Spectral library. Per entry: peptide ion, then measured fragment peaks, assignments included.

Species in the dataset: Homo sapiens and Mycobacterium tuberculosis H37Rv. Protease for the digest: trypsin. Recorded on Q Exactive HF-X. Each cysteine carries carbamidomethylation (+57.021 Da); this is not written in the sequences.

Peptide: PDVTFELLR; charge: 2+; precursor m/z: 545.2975
104.053(20)
110.071(30)
112.087(13) [imm R-NH3]
115.087(16)
116.071(14)
120.081(77) [imm F]
127.087(13)
128.107(13)
129.102(80)
130.086(16)
136.076(22)
141.102(37)
147.113(28)
158.092(25) [y1-NH3]
167.081(23)
173.128(33) [internal-VT-CO]
175.119(228) [y1]
185.092(361) [a2]
185.165(15)
187.107(39) [internal-DV-CO]
201.123(30) [internal-VT]
213.087(1000) [b2]
215.102(16) [internal-DV]
221.128(31) [internal-TF-CO]
227.175(19) [internal-LL]
243.134(14) [internal-EL]
249.123(48) [internal-TF]
266.149(35)
271.176(47) [y2-NH3]
277.118(35) [internal-FE]
284.160(43) [a3]
288.203(38) [y2]
298.139(19) [internal-DVT-H2O]
312.155(147) [b3]
314.133(13)
316.149(20) [internal-DVT]
378.166(56) [internal-TFE]
384.260(38) [y3-NH3]
385.208(12) [a4]
390.202(27) [internal-FEL]
395.192(49) [b4-H2O]
401.286(134) [y3]
413.202(26) [b4]
477.232(18) [internal-VTFE]
491.249(32) [internal-TFEL]
530.329(125) [y4]
592.260(20)
595.356(19)
660.373(20) [y5-NH3]
677.397(351) [y5]
696.365(13)
734.418(38)
749.326(14)
760.435(28) [y6-H2O]
761.419(16) [y6-NH3]
778.445(699) [y6]
809.452(29)
833.484(14)
859.503(26) [y7-H2O]
860.495(14)
877.513(522) [y7]
974.531(38) [y8-H2O]
975.522(25) [y8-NH3]
992.539(658) [y8]
Reliability: confident, 99%